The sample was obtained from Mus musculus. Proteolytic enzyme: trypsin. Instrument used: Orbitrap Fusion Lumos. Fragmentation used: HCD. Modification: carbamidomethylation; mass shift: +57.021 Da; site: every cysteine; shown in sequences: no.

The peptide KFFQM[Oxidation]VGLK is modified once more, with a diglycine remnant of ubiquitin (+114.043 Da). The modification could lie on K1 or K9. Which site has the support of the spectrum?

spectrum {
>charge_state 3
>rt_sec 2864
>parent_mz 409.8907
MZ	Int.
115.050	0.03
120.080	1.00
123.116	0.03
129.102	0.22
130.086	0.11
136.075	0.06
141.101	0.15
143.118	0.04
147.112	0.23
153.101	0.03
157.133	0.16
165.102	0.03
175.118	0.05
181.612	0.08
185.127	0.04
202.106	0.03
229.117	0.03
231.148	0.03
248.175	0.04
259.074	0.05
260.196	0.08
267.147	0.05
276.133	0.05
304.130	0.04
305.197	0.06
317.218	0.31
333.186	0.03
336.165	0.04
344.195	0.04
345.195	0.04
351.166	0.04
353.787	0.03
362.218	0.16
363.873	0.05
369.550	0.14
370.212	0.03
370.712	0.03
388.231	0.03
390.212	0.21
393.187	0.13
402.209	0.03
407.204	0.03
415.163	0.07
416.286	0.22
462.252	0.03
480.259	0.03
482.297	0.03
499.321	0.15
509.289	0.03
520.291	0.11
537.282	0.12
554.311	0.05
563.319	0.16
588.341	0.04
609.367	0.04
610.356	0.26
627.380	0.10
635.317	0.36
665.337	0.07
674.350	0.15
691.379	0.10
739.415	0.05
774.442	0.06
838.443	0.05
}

With the modification at K1, the peptide reads K[GG]FFQM[Oxidation]VGLK. For y(1) at 147.112, y(3) at 317.218 and y(4) at 416.286, K1 gives a match and placement on K9 gives none.

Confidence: 99%
What each peak is:
- imm. F, 120.080
- y(3), 317.218
- y(1), 147.112
- y(4), 416.286
- y(1)-H2O, 129.102
- b(2), 390.212
- y(5), 563.319
- a(2), 362.218
- y(6)-NH3, 674.350
- y(5)-CH4SO, 499.321
- b(3), 537.282
- y(1)-NH3, 130.086
- y(6), 691.379
- y(6)-CH4SO, 627.380
- y(2), 260.196
- b(4), 665.337
- y(7)-CH4SO, 774.442
- int(FQ), 276.133
- y(7), 838.443
- int(M[Oxidation]VG), 304.130
- a(3), 509.289